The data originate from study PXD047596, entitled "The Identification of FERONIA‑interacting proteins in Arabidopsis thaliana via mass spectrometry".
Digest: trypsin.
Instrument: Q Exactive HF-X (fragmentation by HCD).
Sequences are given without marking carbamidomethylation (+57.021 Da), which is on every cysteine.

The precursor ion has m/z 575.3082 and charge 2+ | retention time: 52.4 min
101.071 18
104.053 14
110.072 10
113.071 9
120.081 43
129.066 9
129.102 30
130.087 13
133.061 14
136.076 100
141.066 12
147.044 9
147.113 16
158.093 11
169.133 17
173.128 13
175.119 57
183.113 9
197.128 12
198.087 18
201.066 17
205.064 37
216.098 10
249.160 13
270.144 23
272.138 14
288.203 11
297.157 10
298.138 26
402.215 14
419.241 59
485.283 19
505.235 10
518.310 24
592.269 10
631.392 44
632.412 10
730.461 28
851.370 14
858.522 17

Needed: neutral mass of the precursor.
1148.602 Da, i.e. (m/z − 1.00728) × 2.

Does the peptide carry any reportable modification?
Yes: oxidation on M1.

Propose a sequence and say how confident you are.
M[Oxidation]GSQVLVPFR
Match probability: 99%
Not ruled out: none close

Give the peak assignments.
175.119  y1 +R
419.241  y3 +PF
518.310  y4 +V
631.392  y5 +L
730.461  y6 +V
858.522  y7 +Q
205.064  b2 +M[Oxidation]G
158.093  y1-NH3
402.215  y3-NH3
141.066  b2-CH4SO
169.133  int VP-CO
197.128  int VP
198.087  int SQ-H2O
216.098  int SQ
101.071  imm Q
104.053  imm M
120.081  imm F

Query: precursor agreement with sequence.
+0.5 ppm, based on a calculated m/z of 575.3079.

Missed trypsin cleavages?
Missed cleavages: none.

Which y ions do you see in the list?
y1, y3, y4, y5, y6 and y7.